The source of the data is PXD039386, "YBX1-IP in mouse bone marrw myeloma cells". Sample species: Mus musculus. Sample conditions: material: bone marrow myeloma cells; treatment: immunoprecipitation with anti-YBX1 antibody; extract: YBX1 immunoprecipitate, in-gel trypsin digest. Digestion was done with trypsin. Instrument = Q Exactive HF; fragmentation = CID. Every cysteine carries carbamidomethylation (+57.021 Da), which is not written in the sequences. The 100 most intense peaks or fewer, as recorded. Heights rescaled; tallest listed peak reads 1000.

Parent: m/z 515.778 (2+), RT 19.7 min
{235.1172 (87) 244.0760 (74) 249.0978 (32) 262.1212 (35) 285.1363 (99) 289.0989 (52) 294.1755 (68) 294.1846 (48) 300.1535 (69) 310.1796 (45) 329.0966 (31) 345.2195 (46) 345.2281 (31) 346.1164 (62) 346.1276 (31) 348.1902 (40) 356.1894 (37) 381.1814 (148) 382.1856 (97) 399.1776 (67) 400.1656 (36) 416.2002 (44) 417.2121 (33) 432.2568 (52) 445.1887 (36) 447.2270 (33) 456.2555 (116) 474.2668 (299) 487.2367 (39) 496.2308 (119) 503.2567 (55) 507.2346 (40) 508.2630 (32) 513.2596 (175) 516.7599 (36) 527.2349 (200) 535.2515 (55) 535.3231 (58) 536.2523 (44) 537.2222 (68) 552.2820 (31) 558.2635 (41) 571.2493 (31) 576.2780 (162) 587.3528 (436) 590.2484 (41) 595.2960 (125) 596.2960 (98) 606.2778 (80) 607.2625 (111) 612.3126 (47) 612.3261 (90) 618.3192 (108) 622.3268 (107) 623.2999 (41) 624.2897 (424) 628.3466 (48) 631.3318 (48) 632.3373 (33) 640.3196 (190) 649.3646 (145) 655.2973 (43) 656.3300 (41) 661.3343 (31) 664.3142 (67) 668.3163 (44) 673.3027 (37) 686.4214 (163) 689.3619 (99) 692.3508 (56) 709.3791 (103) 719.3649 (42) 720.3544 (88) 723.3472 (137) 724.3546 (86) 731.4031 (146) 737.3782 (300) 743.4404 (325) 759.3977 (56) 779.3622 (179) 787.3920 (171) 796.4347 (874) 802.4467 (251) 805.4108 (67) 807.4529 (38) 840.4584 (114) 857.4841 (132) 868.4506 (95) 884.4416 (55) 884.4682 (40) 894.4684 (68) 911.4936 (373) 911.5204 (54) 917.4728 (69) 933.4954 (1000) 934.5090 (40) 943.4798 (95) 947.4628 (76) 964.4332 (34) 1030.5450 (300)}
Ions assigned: 294.1846 (y2 +FK) | 535.3231 (y4 +QL) | 649.3646 (y5 +N) | 796.4347 (y6 +F) | 933.4954 (y7 +H) | 235.1172 (b2 +PH) | 496.2308 (b4 +FN) | 624.2897 (b5 +Q) | 737.3782 (b6 +L) | 884.4416 (b7 +F) | 606.2778 (b5-H2O) | 607.2625 (b5-NH3) | 719.3649 (b6-H2O) | 720.3544 (b6-NH3) | 596.2960 (a5) | 709.3791 (a6) | 1030.5450 (p) | 399.1776 (int. HFN) | 527.2349 (int. HFNQ)
Peptide: PHFNQLFK
How sure: 0.99
Other possibilities: n/a
Modified residues: none
Chemical formula: C50H71N13O11
Theoretical neutral mass: 1029.5396 Da
Matched intensity: 37%
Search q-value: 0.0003
Precursor neutral mass: 1029.541 Da
Order not shown by the fragments: none